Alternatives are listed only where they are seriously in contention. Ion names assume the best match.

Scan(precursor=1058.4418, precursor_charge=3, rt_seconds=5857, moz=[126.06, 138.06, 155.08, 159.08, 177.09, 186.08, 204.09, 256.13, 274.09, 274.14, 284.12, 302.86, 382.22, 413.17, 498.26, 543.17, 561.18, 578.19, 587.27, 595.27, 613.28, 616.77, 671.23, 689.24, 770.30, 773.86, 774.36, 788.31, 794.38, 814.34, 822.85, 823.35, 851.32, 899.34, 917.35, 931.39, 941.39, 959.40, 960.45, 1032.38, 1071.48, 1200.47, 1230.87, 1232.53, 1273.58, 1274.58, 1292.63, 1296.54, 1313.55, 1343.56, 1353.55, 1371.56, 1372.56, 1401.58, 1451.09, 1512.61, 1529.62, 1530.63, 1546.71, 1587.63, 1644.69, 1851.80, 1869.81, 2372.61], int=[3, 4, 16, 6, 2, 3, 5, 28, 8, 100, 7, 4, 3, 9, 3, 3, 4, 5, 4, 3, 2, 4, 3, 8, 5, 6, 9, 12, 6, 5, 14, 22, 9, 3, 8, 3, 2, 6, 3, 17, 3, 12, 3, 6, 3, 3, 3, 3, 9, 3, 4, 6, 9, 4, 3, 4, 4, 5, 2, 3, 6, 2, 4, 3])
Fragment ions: y2 +GT 177.09, y3 +P 274.14, y6 +PSE 587.27, y8 +PS[+79.9663] 851.32, y11 +PQR 1232.53, y11(2+) 616.77, y15 1644.69, y15(2+) 822.85, y20(2+) 1071.48, b6 561.18, b7 +Q 689.24, b8 +V 788.31, b9 +E 917.35, b10 +D 1032.38, b12 +PA 1200.47, b13 +L 1313.55, b15 +SE 1529.62, y2-H2O 159.08, y3-H2O 256.13, y12-H2O 1343.56, y15-H3PO4 1546.71, y15-H3PO4(2+) 773.86, b6-H2O 543.17, b7-H2O 671.23, b8-H2O 770.30, b9-H2O 899.34, b15-NH3 1512.61, int(PG) 155.08, int(DPA) 284.12, int(PQR) 382.22, int(EDPA) 413.17, int(PALSE) 498.26, int(PS[+79.9663]PSE) 578.19, y15-H3PO4(2+) M+1 774.36, y15(2+) M+1 823.35, b15 M+1 1530.63
ID: DGGSEDQVEDPALSEPGEEPQRPS[+79.9663]PSEPGT 0.90
Mods: phosphorylation on S24; Calculated monoisotopic mass: 3172.2994 Da; Error: +1.3 ppm; Species: Homo sapiens

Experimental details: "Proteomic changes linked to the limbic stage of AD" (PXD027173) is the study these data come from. Sampled organism(s): Homo sapiens. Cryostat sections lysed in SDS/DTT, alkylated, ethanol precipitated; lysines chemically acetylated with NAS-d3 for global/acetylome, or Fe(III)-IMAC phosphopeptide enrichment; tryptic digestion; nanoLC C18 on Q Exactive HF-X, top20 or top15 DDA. Conditions of this sample: material: brain tissue, entorhinal cortex; clinical group: Alzheimer's disease (Braak stage III-IV); extract: Fe(III)-IMAC phosphopeptide enrichment. Cleavage enzyme: trypsin. The data were collected using HCD fragmentation.